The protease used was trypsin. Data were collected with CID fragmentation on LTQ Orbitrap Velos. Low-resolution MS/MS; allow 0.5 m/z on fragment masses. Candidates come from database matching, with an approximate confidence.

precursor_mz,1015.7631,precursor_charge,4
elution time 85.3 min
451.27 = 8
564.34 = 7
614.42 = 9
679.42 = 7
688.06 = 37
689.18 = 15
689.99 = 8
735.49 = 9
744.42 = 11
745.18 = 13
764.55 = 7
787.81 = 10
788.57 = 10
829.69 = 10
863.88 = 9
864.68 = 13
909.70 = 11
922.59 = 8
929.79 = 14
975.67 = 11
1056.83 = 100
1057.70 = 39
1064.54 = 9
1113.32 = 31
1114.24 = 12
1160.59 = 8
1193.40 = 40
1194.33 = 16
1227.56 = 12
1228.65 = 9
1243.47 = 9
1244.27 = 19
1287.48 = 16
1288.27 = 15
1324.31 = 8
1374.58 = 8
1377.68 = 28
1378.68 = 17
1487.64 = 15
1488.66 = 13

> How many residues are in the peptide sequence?
Length: 30 residues.

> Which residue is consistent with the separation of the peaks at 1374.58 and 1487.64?
The spacing comes out at 113.06. That corresponds to leucine or isoleucine (L/I), residue mass 113.08.

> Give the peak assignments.
451.27 is y1, 679.42 is y3, 922.59 is y5, 1377.68 is y10, 1056.83 is y16^2, 1113.32 is y17^2, 1287.48 is y20^2, 764.55 is b4, 1064.54 is b7, 1227.56 is b8, 614.42 is b8^2, 1374.58 is b9, 688.06 is b9^2, 1487.64 is b10, 744.42 is b10^2, 1160.59 is b17-H2O^2, 1193.40 is y18^2 or y8, 1243.47 is y19^2 or b18^2, 1228.65 is b8 iso1, 1378.68 is y10 iso1, 1488.66 is b10 iso1

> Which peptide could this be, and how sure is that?
(itraq8)-VC(cam)SINEGYM(ox)ISTC(cam)LPEYFVVPSSLADQDLK(itraq8)
Conf.: confident, 99%